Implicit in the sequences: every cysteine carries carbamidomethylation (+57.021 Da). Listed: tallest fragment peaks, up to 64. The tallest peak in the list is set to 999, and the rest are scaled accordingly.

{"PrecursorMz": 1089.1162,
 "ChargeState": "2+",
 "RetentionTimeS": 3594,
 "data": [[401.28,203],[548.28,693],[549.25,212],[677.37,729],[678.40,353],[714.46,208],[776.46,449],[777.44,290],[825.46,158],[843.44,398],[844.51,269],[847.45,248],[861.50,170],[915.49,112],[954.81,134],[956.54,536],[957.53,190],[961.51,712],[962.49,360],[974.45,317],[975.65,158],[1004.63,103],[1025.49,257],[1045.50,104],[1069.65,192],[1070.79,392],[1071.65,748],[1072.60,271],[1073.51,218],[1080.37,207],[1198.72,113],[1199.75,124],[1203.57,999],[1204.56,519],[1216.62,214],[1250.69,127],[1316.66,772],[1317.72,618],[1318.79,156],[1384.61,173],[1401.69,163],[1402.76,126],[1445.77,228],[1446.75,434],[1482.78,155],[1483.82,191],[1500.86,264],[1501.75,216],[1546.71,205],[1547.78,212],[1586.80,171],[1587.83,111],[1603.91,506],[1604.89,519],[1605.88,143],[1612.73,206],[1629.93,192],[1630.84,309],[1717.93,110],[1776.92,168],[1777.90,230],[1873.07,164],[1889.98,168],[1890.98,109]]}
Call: FLSLLGTEIIENAVEFILR (prob. 0.99)
Modifications: none
Molecular formula: C102H165N23O29
Calculated monoisotopic mass: 2176.2144 Da
Backbone bonds with an ion: 13 of 18
Observed mass: 2176.218 Da
Order not fixed by the main ion series: F1-S3, I10-E11, L18-R19
Fragment ions: 1203.57: y10 | 1316.66: y11 | 677.37: y5 | 961.51: y8 | 548.28: y4 | 1317.72: y11+i | 956.54: b9-H2O | 1204.56: y10+i | 1604.89: y14+i | 1603.91: y14 | 776.46: y6 | 843.44: b8-H2O | 962.49: y8+i | 678.40: y5+i | 974.45: b9 | 777.44: y6+i | 844.51: b8-H2O+i | 1500.86: b14 | 847.45: y7 | 1445.77: y12 | 1501.75: b14+i | 1216.62: b11 | 549.25: y4+i | 1547.78: y13+i | 714.46: b7-H2O or y12-H2O(2+) | 1080.37: p-H2O(2+) | 1612.73: b15-NH3 | 1546.71: y13 | 401.28: y3 | 1069.65: b10-H2O | 1629.93: b15 | 1483.82: b14-NH3 | 957.53: b9-H2O+i | 1384.61: b13-NH3 | 1586.80: y14-NH3 | 861.50: b8 | 1776.92: b16 | 1889.98: b17 | 1401.69: b13 | 1482.78: b14-H2O | 1402.76: b13+i | 1198.72: b11-H2O | 915.49: y16(2+) | 1587.83: y14-NH3+i | 1890.98: b17+i

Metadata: Sample details: run type: standard; material: synthetic tryptic peptide pool. Which instrument and fragmentation? Orbitrap Fusion ETD and CID. The fragment scans are low resolution (about ±0.5 m/z). The sample consists of synthetic peptides.